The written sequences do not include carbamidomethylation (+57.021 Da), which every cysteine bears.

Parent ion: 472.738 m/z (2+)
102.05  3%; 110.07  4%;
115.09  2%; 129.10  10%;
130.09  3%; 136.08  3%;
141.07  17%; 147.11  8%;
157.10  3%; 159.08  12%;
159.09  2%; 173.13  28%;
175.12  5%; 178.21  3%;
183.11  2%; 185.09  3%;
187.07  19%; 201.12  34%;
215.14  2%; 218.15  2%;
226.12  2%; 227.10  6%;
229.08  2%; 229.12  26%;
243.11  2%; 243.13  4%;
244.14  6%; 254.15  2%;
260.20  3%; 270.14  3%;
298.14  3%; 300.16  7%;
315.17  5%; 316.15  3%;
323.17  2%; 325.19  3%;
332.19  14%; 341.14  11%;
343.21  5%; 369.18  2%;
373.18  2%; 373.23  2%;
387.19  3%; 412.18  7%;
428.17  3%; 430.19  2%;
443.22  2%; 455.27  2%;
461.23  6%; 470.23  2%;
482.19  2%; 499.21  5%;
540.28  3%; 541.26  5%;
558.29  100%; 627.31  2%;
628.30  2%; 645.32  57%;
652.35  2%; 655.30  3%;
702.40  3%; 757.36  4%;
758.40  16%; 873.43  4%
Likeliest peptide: ADLSPENAK - 99%
Mods: none
Elemental formula: C39H65N11O16
Share of listed intensity explained: 75%
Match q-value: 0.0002
Precursor neutral mass: 943.461 Da
Stretches of unproven order: none
Peak identities:
  102.05 imm. E
  129.10 y1-H2O
  130.09 y1-NH3
  147.11 y1
  157.10 internal-SP-CO
  159.08 a2
  185.09 internal-SP
  187.07 b2
  201.12 y2-NH3
  218.15 y2
  227.10 internal-PE
  229.12 internal-DL
  298.14 internal-DLS-H2O
  300.16 b3
  315.17 y3-NH3
  316.15 internal-DLS
  332.19 y3
  341.14 internal-PEN
  369.18 b4-H2O
  387.19 b4
  412.18 internal-PENA
  428.17 internal-SPEN
  443.22 y4-H2O
  461.23 y4
  540.28 y5-H2O
  541.26 y5-NH3
  558.29 y5
  627.31 y6-H2O
  628.30 y6-NH3
  645.32 y6
  758.40 y7
  873.43 y8

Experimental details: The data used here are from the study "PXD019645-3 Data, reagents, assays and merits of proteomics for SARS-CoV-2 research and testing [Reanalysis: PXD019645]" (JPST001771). Conditions of this sample: material: cells. The protease used was trypsin. Spectra were acquired on Orbitrap Fusion Lumos.